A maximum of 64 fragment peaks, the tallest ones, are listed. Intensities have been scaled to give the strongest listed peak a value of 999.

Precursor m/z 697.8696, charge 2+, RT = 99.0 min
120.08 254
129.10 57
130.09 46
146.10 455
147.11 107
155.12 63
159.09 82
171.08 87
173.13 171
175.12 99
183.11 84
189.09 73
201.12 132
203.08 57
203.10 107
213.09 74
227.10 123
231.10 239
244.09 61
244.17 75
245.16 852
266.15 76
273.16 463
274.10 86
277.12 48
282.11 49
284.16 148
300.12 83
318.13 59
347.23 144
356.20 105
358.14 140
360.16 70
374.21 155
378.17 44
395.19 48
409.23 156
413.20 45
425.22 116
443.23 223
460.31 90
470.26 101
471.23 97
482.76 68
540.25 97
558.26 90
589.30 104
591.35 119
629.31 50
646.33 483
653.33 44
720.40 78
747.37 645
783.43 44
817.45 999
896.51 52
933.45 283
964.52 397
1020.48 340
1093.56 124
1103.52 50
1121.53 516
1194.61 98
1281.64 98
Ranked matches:
1. LSTEFPEMLSIK (prob. 0.90)
Calculated mass: 1393.7163 Da
Precursor error: +6.0 ppm
Backbone bonds with an ion: 10 of 11
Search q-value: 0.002
Measured neutral mass: 1393.725 Da
Fragment ions: y1 +K (147.11); y3 +SI (347.23); y4 +L (460.31); y5 +M (591.35); y6 +E (720.40); y7 +P (817.45); y7++ (409.23); y8 +F (964.52); y8++ (482.76); y9 +E (1093.56); y10 +T (1194.61); y11 +S (1281.64); b2 +LS (201.12); y1-H2O (129.10); y1-NH3 (130.09); b2-H2O (183.11); b3-H2O (284.16); b4-H2O (413.20); a2 (173.13); int STE-H2O (300.12); int STE (318.13); int PEM (358.14); int TEF-H2O (360.16); int TEF (378.17); int PEML (471.23); int PEMLS (558.26); imm F (120.08)

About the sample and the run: Derived from Marchantia polymorpha. Proteins were proteolysed with trypsin. Mass spectrometer: Orbitrap Exploris 480. Fragmentation method: HCD.